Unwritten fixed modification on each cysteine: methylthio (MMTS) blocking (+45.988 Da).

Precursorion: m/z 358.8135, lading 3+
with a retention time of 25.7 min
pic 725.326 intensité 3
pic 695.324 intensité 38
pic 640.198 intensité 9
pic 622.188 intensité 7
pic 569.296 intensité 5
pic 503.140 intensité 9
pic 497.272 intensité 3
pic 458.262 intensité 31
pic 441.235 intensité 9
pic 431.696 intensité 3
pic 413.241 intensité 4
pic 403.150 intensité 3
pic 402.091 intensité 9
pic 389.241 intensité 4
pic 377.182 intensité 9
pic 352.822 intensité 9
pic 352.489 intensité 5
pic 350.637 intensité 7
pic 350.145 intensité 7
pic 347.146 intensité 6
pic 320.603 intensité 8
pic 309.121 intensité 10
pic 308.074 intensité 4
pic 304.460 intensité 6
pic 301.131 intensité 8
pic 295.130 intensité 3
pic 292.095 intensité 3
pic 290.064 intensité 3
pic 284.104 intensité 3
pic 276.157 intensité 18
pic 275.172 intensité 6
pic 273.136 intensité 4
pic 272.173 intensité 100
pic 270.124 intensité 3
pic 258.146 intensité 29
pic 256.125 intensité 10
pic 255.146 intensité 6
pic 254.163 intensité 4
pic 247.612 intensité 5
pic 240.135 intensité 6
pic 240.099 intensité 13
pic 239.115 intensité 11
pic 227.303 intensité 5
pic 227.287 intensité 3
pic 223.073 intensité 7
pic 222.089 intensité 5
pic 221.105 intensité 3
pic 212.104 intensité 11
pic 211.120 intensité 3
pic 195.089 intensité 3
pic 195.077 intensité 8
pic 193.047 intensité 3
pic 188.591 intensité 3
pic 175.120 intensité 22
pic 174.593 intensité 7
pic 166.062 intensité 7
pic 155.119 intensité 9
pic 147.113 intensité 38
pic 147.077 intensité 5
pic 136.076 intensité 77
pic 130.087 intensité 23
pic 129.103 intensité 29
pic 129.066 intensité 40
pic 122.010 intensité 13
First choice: YHTHCDPR
Certainty: 90%
Alternatives: -
Modifications: only the fixed ones
Chemical formula: C44H63N15O13S2
Monoisotopic mass: 1073.4171 Da
Precursor error: +1.4 ppm
Neutral mass: 1073.419 Da
Identified fragments: 136.076 imm. Y | 175.120 y1 | 254.163 y2-H2O | 255.146 y2-NH3 | 270.124 b4^2+ | 272.173 y2 | 273.136 a2 | 301.131 b2 | 304.460 y7^3+ | 402.091 int(HCD) | 503.140 int(THCD)

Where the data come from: The sample originates from Arabidopsis thaliana. Conditions of this sample: strain: Col-0; material: seedlings, 7-day-old; extract: streptavidin pull-down of biotinylated proteins, on-bead trypsin digest. The digestion used trypsin. The spectra come from Orbitrap Exploris 480, and fragmentation was by HCD.